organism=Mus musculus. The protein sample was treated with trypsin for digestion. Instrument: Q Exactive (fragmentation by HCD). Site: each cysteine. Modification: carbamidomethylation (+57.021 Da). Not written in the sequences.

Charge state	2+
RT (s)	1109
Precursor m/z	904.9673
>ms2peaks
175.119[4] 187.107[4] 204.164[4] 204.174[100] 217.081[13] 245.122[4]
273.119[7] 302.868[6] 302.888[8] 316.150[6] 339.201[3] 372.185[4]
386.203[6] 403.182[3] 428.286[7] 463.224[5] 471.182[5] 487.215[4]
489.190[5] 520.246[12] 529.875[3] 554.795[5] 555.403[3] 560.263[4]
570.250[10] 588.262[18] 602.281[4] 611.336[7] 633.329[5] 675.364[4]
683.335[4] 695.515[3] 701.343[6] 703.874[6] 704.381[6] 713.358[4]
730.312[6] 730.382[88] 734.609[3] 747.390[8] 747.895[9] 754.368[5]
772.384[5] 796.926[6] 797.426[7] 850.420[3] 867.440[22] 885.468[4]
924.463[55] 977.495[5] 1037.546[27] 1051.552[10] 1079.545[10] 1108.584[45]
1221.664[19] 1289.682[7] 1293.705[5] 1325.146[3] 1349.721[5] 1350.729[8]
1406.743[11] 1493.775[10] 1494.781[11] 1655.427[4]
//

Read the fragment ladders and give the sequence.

The precursor ion (m/z 904.9673, charge 2+) has a neutral mass of 1807.920 Da.

y-ion ladder, read starting at the C-terminus, from H2O plus a proton (19.018):
y1 175.119: +156.101 = R
y? 463.224: +288.105 = possibly C(+57.02) + Q (order not shown)
y? 520.246: +57.022 = G
y? 633.329: +113.083 = L/I
y? 730.382: +97.053 = P
y? 867.440: +137.058 = H
y? 924.463: +57.023 = G
y? 1037.546: +113.083 = L/I
y? 1108.584: +71.038 = A
y? 1221.664: +113.080 = L/I
y? 1349.721: +128.057 = possibly Q, or A + G (order not shown)
y? 1406.743: +57.022 = G
y? 1493.775: +87.032 = S
Subtract the last y ion from the whole peptide (MH+): 315.15 = residues not identified by this step

Reading the b ions from the N-terminus, with a proton (1.007) as the start:
b2 217.081: +216.074 = possibly D + T, or E + S (order not shown)
b3 316.150: +99.069 = V
b4 403.182: +87.032 = S
b? 588.262: +185.080 = possibly A + N, or G + Q (order not shown)
b? 701.343: +113.081 = L/I
b? 772.384: +71.041 = A
b? 885.468: +113.084 = L/I
b? 1079.545: +194.077 = possibly G + H (order not shown)
b? 1289.682: +210.137 = possibly L/I + P (order not shown)

So far the sequence reads {216.074}VSG{128.057}LALGHPLG{288.105}R, with masses in place of the unread parts. L = Leu or Ile.

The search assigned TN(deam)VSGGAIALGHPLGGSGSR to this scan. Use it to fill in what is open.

216.074 Da is TN(deam), whose residues add up to 216.075.
128.057 Da is GA, whose residues add up to 128.059.
288.105 Da is GSGS, whose residues add up to 288.107.
The peptide's calculated mass is 1807.918 Da.

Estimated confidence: 98%
Annotation: y1 (175.12), y5 (463.22), y6 (520.25), y7 (633.33), y8 (730.38), y9 (867.44), y10 (924.46), y11 (1037.55), y12 (1108.58), y12(2+) (554.80), y13 (1221.66), y13(2+) (611.34), y15 (1349.72), y15(2+) (675.36), y16 (1406.74), y16(2+) (703.87), y17 (1493.78), y17(2+) (747.39), y18(2+) (796.93), b2 (217.08), b3 (316.15), b4 (403.18), b7 (588.26), b8 (701.34), b9 (772.38), b10 (885.47), b12 (1079.55), b14 (1289.68), y2-NH3 (245.12), y8-NH3 (713.36), y9-NH3 (850.42), b7-H2O (570.25), b8-H2O (683.34), b9-H2O (754.37), a7 (560.26), a12 (1051.55), int VS (187.11), int SGGA (273.12), y16(2+) 13C (704.38), y17(2+) 13C (747.90), y18(2+) 13C (797.43), y15 13C (1350.73), y17 13C (1494.78)